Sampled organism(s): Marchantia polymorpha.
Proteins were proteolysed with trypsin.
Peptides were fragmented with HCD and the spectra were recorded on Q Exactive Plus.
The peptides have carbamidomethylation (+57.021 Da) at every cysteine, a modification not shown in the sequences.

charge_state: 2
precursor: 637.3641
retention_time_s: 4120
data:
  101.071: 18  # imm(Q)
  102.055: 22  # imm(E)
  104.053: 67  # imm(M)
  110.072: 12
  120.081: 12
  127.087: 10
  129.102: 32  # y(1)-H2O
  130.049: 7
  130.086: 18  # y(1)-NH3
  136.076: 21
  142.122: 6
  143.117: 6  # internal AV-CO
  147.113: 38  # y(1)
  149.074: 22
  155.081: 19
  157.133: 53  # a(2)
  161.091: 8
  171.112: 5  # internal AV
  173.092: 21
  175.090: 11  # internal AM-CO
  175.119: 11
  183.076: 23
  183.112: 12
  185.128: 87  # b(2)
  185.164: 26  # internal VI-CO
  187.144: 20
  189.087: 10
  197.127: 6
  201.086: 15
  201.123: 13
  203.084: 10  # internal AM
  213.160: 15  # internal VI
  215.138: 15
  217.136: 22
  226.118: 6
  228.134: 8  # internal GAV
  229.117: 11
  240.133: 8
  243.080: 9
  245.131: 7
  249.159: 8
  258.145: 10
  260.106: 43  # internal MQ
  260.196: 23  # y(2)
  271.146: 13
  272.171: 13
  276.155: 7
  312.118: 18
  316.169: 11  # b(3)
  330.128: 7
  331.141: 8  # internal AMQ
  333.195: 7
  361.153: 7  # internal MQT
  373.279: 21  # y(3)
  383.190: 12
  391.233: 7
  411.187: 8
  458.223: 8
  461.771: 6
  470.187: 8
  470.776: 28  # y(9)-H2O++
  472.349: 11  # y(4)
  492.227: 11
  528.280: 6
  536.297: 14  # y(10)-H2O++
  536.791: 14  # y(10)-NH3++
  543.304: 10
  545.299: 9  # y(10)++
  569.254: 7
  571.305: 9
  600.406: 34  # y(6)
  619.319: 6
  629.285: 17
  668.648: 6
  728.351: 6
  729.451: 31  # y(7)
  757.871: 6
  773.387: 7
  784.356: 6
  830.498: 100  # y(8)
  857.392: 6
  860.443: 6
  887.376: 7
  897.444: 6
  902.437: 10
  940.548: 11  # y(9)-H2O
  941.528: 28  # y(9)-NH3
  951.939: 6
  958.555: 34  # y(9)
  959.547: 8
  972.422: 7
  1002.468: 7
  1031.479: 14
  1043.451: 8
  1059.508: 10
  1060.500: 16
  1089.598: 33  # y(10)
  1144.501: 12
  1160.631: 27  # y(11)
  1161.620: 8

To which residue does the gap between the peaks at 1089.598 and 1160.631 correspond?
For a gap of 71.033, the match is alanine (A), with residue mass 71.037.

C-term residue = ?
K, lysine.

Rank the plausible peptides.
IAMQTEGAVILK (confident, 99%)
Likely interfering peptide: EAEVITSTAEKELTADEVHSEEK, 4+, precursor 637.06. Ions: b(2) 201.086, y(2) 276.155, b(3) 330.128, y(4) 492.227, y(5) 629.285, y(6) 728.351, y(8) 972.422